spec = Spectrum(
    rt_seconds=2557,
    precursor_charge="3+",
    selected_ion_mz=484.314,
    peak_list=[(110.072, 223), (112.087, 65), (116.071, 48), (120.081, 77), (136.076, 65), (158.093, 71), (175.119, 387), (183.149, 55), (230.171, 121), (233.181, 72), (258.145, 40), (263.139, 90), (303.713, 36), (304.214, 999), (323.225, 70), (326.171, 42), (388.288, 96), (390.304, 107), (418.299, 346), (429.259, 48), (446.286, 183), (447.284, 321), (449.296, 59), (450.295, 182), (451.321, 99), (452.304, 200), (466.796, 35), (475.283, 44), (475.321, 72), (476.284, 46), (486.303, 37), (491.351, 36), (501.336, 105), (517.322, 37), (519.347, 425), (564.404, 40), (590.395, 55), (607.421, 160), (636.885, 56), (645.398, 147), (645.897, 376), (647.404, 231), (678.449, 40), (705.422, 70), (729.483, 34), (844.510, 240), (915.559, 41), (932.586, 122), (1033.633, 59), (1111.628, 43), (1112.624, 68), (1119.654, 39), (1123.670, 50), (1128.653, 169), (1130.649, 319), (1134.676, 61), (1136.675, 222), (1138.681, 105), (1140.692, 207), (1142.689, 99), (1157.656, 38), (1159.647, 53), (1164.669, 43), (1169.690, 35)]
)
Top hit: [+304.2071]-LTPIDK[+304.2071]R
Certainty: high
Modifications: a TMTpro tag on the N-terminus and a TMTpro tag on K6
Theoretical neutral mass: 1449.9164 Da
Intensity explained: 42%
Protein: Transcription intermediary factor 1-alpha (TRIM24, O15164)
Organism: Homo sapiens
Precursor neutral mass: 1449.920 Da
Order taken from the database: P3-I4
Marked peaks: 112.087 [Imm-R-NH3], 158.093 [y1-NH3], 175.119 [y1], 304.214 [y2^2], 326.171 [internal PID], 390.304 [a1], 418.299 [b1], 466.796 [y5^2], 491.351 [a2], 501.336 [b2-H2O], 517.322 [y6^2], 519.347 [b2], 590.395 [y2-NH3], 607.421 [y2], 705.422 [y3-NH3], 729.483 [b4], 844.510 [b5], 915.559 [y5-NH3], 932.586 [y5], 1033.633 [y6]

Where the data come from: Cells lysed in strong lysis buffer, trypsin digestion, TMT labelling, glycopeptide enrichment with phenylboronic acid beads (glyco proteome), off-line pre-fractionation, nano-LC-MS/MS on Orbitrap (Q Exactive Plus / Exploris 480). Sample details: organism: Homo sapiens; influenza A virus; strain: A549; material: cells; fraction: F14. The digestion used trypsin. The fragments were produced by HCD.